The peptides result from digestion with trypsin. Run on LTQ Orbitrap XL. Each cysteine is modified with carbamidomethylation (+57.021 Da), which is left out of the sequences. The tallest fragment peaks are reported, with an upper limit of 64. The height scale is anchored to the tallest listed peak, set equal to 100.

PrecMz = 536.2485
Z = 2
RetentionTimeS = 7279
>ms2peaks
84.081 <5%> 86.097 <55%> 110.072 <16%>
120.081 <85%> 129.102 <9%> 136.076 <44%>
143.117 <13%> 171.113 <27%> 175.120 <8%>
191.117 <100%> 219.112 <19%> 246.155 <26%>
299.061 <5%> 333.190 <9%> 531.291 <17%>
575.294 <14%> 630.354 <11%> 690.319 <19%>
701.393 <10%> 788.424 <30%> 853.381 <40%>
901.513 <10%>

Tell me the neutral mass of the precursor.
1070.482 Da = 2 × (m/z − 1.00728).

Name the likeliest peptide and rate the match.
1. AFYDGNAWK (prob. 99%)

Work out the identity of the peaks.
333.190 y2 | 575.294 y5 | 690.319 y6 | 853.381 y7 | 219.112 b2 | 129.102 y1-18 | 191.117 a2 | 84.081 imm(K-17) | 120.081 imm(F) | 136.076 imm(Y)
Probable co-eluting peptide: VALSAVVADAR, charge 2, m/z 536.31; its peaks: 171.113 b2 | 175.120 y1 | 246.155 y2 | 531.291 y5 | 630.354 y6 | 701.393 y7 | 788.424 y8 | 901.513 y9